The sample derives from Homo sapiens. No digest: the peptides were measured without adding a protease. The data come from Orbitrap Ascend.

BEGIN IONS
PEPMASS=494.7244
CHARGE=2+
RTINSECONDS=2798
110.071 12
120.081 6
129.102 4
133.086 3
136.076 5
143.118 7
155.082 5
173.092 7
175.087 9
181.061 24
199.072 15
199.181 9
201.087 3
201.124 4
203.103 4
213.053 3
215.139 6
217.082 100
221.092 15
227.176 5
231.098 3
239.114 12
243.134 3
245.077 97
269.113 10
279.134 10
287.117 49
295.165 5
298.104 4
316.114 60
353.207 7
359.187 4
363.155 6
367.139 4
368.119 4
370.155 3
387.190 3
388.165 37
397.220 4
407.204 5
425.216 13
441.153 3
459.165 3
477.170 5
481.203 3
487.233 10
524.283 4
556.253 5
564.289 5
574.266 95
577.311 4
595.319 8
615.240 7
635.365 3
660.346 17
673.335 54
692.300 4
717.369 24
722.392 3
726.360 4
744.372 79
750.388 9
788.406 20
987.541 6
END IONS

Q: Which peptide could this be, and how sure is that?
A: DEAVSVTHM [very strong, 99%]

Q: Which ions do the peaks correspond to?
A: 287.12 [y2]; 388.17 [y3]; 487.23 [y4]; 574.27 [y5]; 673.34 [y6]; 744.37 [y7]; 245.08 [b2]; 316.11 [b3]; 370.16 [y3-H2O]; 556.25 [y5-H2O]; 726.36 [y7-H2O]; 298.10 [b3-H2O]; 217.08 [a2]; 173.09 [int. EA-CO]; 201.09 [int. EA]; 201.12 [int. VT]; 239.11 [int. TH]; 387.19 [int. EAVS]; 425.22 [int. SVTH]; 110.07 [immonium H]